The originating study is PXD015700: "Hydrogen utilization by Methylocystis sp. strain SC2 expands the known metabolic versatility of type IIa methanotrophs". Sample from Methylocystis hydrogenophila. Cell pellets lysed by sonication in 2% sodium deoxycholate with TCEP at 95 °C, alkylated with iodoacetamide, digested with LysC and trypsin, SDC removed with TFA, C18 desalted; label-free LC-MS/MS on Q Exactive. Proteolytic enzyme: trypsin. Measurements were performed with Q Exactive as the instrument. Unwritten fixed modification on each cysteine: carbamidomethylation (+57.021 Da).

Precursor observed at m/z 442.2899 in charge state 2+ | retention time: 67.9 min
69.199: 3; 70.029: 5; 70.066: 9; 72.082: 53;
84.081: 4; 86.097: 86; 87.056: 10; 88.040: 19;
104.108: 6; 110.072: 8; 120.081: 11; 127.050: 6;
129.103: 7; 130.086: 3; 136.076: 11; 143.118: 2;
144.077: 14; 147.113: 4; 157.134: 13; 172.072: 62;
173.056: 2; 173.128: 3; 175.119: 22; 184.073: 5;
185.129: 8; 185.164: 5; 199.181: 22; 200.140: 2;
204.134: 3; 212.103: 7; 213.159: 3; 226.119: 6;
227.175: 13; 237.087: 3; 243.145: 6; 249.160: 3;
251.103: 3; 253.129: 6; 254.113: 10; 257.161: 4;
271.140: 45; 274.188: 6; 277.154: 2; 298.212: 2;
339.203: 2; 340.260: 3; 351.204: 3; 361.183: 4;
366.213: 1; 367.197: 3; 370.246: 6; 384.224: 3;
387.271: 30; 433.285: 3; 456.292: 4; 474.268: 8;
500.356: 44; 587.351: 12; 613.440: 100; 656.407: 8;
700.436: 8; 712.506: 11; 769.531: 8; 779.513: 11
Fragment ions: 175.119 -> y1; 274.188 -> y2; 387.271 -> y3; 500.356 -> y4; 613.440 -> y5; 712.506 -> y6; 769.531 -> y7; 172.072 -> b2; 271.140 -> b3; 384.224 -> b4; 257.161 -> y2-NH3; 370.246 -> y3-NH3; 253.129 -> b3-H2O; 254.113 -> b3-NH3; 366.213 -> b4-H2O; 367.197 -> b4-NH3; 87.056 -> a1; 144.077 -> a2; 243.145 -> a3; 433.285 -> precursor-H2O++; 185.164 -> int VL-CO; 199.181 -> int LI-CO; 213.159 -> int VL; 227.175 -> int LI; 340.260 -> int LIL; 72.082 -> immonium V; 86.097 -> immonium L/I
Ranked matches:
1. NGVLILVR, very strong, 99%
Chemical formula: C40H74N12O10 | Monoisotopic mass: 882.5651 Da | Matched intensity: 73% | Residues the ladder does not order: none